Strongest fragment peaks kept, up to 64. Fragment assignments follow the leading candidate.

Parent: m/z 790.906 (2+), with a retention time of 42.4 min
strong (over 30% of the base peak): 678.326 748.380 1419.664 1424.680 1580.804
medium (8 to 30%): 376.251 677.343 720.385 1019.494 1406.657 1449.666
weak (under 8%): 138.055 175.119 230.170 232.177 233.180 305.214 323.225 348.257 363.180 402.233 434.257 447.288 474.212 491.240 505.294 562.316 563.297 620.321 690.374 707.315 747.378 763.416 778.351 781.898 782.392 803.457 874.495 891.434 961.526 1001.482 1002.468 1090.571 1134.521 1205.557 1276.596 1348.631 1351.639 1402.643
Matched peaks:
| m/z | ion |
|---|---|
| 175.119 | y1 |
| 305.214 | tag ion |
| 348.257 | a1 |
| 363.180 | y3 |
| 376.251 | b1 |
| 447.288 | b2 |
| 474.212 | y4-NH3 |
| 491.240 | y4 |
| 562.316 | b3 |
| 690.374 | b4 |
| 707.315 | y6 |
| 778.351 | y7 |
| 781.898 | prec-H2O++ |
| 782.392 | prec-NH3++ |
| 803.457 | b5 |
| 874.495 | b6 |
| 891.434 | y8 |
| 961.526 | b7 |
| 1001.482 | y9-H2O |
| 1002.468 | y9-NH3 |
| 1019.494 | y9 |
| 1090.571 | b8 |
| 1134.521 | y10 |
| 1205.557 | y11 |
| 1580.804 | prec |
Putative peptide: [TMTpro]-AADQIASEQGMR
Reliability: near certain
Other candidates: -
Molecular formula: C58[13C]7H110N18[15N]2O23S
Theoretical neutral mass: 1579.7949 Da
Share of listed intensity explained: 41%
Bonds covered: 10 of 11
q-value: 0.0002
Protein match: Golgin subfamily A member 1 (Golga1, A6JEW1)
Location: 427-438
Organism: Rattus norvegicus
Residues the ladder does not order: G10-M11

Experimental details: Organism of origin: Rattus norvegicus. Experimental condition: material: hippocampus; time: young adult (8 weeks old at start); tmt mix: ethanol gavage and water gavage rats; fraction: 12. Enzymatic digestion was performed using trypsin. The mass spectrometer used for acquisition was Q Exactive HF.